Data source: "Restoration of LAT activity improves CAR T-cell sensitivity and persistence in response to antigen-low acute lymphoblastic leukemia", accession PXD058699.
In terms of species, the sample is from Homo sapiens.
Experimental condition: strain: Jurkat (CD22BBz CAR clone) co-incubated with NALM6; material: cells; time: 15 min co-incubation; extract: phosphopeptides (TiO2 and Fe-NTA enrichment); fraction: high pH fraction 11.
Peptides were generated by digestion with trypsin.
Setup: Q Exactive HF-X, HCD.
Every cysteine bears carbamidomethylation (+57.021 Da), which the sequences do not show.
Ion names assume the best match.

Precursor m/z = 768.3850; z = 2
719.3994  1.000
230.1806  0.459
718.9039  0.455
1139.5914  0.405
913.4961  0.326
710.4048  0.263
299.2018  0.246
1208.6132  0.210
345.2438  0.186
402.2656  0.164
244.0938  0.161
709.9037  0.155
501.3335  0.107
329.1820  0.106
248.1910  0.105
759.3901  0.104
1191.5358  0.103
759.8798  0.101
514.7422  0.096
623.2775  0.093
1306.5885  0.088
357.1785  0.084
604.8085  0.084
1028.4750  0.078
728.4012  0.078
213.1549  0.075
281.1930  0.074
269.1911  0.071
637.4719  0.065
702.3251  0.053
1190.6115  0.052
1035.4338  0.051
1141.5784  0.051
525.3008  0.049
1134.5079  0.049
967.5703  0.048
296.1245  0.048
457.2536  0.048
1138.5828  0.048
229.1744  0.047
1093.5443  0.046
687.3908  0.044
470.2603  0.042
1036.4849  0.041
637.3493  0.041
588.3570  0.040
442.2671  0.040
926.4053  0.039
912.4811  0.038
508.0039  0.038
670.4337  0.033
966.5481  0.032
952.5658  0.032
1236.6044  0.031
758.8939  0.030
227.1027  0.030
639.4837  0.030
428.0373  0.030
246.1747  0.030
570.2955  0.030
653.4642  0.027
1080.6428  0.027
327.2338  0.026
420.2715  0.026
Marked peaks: y(2)+ +PK[+4.0251] = 248.19; y(3)+ +P = 345.24; y(4)+ +G = 402.27; y(5)+ +V = 501.33; y(9)+ = 913.50; y(9)++ = 457.25; y(11)+ +PE = 1139.59; y(11)++ = 570.30; y(12)+ +S[+79.9663] = 1306.59; y(13)++ +P = 702.33; b(2)+ +K[+4.0251]P = 230.18; b(5)+ +S[+79.9663]PE = 623.28; b(9)+ = 1035.43; b(10)+ +V = 1134.51; b(11)+ +G = 1191.54; y(3)-H2O+ = 327.23; y(12)-H3PO4+ = 1208.61; y(12)-H3PO4++ = 604.81; b(2)-NH3+ = 213.15; b(3)-H3PO4+ = 299.20; b(5)-H3PO4+ = 525.30; b(11)-H3PO4+ = 1093.54; b(12)-H3PO4+ = 1190.61; precursor-H3PO4++ = 719.40; precursor-NH3++ = 759.88; int(PE) = 227.10
Top hit: K[+4.0251]PS[+79.9663]PEPEGEVGPPK[+4.0251] (prob. 0.99)
Chemical formula: C64H95[2H]8N16O25P
Calculated monoisotopic mass: 1534.7520 Da
Error: +2.2 ppm
Source protein: Interferon regulatory factor 2-binding protein 2 (IRF2BP2, Q7Z5L9)
Location: 358-371
Organism: Homo sapiens
Residues the ladder does not order: P4-E5, P6-E9, P13-K14